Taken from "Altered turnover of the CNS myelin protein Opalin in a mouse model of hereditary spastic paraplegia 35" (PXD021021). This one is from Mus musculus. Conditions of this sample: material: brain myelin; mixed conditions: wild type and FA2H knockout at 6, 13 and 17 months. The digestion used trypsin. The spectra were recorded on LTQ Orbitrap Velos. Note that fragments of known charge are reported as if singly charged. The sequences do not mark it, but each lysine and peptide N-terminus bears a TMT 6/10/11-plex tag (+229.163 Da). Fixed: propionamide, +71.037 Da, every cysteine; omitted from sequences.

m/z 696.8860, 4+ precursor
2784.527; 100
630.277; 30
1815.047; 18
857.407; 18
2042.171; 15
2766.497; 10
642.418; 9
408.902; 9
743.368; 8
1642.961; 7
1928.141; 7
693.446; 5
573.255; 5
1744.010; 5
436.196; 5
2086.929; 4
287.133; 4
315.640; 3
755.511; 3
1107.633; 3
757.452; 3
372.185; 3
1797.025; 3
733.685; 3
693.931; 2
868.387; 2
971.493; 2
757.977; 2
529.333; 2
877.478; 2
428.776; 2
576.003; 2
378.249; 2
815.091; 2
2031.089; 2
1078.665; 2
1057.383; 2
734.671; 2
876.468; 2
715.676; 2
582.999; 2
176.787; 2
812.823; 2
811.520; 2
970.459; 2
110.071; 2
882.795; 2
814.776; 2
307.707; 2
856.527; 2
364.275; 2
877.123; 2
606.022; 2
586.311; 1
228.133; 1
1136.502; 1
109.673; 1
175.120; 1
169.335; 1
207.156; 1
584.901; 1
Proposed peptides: {"IWILTGDKQETAINIGHSCR": "99%"}
Modifications: only the fixed ones | Chemical formula: C117[13C]8H204N32[15N]2O35S | Monoisotopic mass: 2783.5158 Da | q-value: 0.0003 | Protein match: Phospholipid-transporting ATPase IA (Atp8a1, P70704) | Organism: Mus musculus | Measured neutral mass: 2783.515 Da | Order taken from the database: T5-D7, K8-Q9, S18-C19
Annotated peaks: 110.071 -> immonium H, 175.120 -> y1, 228.133 -> int(IN), 287.133 -> y4²⁺, 315.640 -> y5²⁺, 372.185 -> y6²⁺, 436.196 -> y3, 529.333 -> b2, 573.255 -> y4, 586.311 -> y13³⁺, 630.277 -> y5, 642.418 -> b3, 743.368 -> y6, 755.511 -> b4, 757.452 -> b9²⁺, 814.776 -> y19³⁺, 857.407 -> y7, 1642.961 -> b10, 1744.010 -> b11, 1797.025 -> b12-H2O, 1815.047 -> b12, 1928.141 -> b13, 2042.171 -> b14, 2784.527 -> precursor